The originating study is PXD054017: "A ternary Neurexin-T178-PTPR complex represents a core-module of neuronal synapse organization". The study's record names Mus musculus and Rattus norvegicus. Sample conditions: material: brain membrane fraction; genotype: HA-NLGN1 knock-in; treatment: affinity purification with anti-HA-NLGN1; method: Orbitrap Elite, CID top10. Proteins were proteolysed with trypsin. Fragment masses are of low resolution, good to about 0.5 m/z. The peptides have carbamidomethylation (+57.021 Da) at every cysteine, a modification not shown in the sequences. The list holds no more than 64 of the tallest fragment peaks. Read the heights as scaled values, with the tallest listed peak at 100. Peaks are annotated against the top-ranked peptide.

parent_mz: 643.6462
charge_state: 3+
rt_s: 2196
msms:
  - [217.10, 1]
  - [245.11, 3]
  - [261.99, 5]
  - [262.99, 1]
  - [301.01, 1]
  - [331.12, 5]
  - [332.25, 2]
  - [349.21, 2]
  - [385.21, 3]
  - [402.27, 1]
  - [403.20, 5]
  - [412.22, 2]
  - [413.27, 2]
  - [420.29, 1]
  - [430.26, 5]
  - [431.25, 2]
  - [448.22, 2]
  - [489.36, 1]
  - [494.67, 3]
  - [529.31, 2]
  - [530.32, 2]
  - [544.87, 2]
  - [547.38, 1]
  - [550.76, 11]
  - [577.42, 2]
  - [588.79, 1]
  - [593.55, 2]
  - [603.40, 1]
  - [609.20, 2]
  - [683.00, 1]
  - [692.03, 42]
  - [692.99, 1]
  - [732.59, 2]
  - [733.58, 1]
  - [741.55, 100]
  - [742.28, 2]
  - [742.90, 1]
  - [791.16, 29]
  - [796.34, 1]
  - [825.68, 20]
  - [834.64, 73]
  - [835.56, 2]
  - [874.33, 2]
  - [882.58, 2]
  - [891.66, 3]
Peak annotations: 593.55 [y11++] | 692.03 [y13++ +T(-18.01)N] | 741.55 [y14++ +V] | 494.67 [y14+++] | 791.16 [y15++ +V] | 834.64 [y16++ +S] | 891.66 [y17++ +N] | 261.99 [b2 +FN] | 732.59 [y14-H2O++] | 825.68 [y16-H2O++] | 550.76 [y16-H2O+++] | 882.58 [y17-H2O++] | 331.12 [b3-H2O] | 430.26 [b4-H2O]
Peptide candidates:
1) FNSVVT(-18.01)NPQGHYNPSTGK (high, 85%)
Elemental formula: C85H125N25O27; Calculated monoisotopic mass: 1927.9177 Da; Mass error: -0.5 ppm; Matched intensity: 85%; Backbone bonds with an ion: 6 of 17; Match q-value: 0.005; Stretches of unproven order: T6-N7, P8-K18